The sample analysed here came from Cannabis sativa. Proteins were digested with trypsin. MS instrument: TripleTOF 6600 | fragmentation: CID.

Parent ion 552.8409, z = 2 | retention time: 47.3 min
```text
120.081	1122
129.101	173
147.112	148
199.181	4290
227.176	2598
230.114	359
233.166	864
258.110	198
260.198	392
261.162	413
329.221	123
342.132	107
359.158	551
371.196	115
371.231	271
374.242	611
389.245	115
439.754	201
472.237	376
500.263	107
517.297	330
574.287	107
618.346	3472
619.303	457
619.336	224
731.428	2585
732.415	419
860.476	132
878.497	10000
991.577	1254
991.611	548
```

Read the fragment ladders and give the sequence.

The neutral mass calculated from the precursor m/z 552.8409 and charge 2+ is 1103.667 Da.

y fragments, read from the C-terminus, starting with one water and one proton (19.018):
y1 147.112: +128.094 = K
y2 260.198: +113.086 = L/I
y3 389.245: +129.047 = E
y4 517.297: +128.052 = Q
y5 618.346: +101.049 = T
y6 731.428: +113.082 = L/I
y7 878.497: +147.069 = F
y8 991.577: +113.080 = L/I
Remaining mass between the last y ion and MH+: 113.10 = L/I

The b-ion series, read from the N-terminus, with a start of 1.007 (one proton):
b2 227.176: +226.169 = maybe L/I + L/I
b3 374.242: +147.066 = F

The match is ILFITQELK (calculated mass 1103.659 Da). The ladders do not distinguish L from I.

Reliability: very strong, 99%
Marked peaks:
F immonium: 120.081
y1-H2O: 129.101
y1: 147.112
a2: 199.181
b2: 227.176
TQ internal: 230.114
LF-CO internal: 233.166
QE internal: 258.110
y2: 260.198
LF internal: 261.162
TQE internal: 359.158
y3-H2O: 371.231
b3: 374.242
y3: 389.245
y7²⁺: 439.754
ITQE internal: 472.237
y4-NH3: 500.263
y4: 517.297
y5: 618.346
y6: 731.428
y7-H2O: 860.476
y7: 878.497
y8: 991.577